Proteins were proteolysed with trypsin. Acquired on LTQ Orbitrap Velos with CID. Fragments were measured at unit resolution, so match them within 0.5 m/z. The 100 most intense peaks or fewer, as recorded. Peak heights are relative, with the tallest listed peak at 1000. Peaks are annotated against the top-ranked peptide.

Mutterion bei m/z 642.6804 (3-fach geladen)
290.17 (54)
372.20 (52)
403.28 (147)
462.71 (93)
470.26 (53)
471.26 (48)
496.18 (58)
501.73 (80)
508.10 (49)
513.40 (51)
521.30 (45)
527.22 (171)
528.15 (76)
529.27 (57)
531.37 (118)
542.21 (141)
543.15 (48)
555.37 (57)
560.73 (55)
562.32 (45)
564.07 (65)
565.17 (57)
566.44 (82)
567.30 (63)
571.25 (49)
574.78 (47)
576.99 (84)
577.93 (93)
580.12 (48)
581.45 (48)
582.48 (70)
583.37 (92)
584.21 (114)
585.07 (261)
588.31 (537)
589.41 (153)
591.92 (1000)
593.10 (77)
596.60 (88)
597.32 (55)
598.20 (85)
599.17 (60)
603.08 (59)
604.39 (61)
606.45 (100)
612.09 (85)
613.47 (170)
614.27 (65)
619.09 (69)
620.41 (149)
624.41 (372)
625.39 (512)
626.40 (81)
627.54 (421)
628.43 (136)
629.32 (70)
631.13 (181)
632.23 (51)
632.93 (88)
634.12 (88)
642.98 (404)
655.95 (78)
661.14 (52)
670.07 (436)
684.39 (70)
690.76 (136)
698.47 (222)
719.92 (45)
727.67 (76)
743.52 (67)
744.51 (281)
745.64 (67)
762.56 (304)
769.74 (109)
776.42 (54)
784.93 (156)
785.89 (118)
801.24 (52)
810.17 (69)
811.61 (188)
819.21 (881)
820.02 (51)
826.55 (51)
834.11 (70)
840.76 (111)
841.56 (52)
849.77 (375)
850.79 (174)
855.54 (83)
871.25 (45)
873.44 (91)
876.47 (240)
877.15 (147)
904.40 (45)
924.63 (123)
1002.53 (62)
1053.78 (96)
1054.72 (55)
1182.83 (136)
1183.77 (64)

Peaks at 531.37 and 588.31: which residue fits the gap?
Spacing 56.94 -> glycine (G), residue mass 57.02.

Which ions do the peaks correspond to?
y2 +DR	290.17
y3 +L	403.28
y4 +Q	531.37
y5 +G	588.31
y7 +VG	744.51
y8 +E	873.44
y9 +E	1002.53
y9++	501.73
y15++	849.77
b7	811.61
b8 +L	924.63
b8++	462.71
b9 +E	1053.78
b10 +E	1182.83
b10++	591.92
b12++ +VG	670.07
b14++ +GQ	762.56
b15++ +L	819.21
b16++ +D	876.47
y4-H2O	513.40
y8-H2O	855.54
b5-H2O	581.45
b6 or b13++	698.47
y5 isotope	589.41
y7 isotope	745.64
b9 isotope	1054.72
b10 isotope	1183.77

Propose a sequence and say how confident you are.
VERVDVILEEVGGQLDR
Conf.: confident

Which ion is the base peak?
The signal at m/z 591.92 corresponds to b10++, namely the first 10 residues (VERVDVILEE), charge 2+.

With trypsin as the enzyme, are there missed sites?
1 altogether: after R3.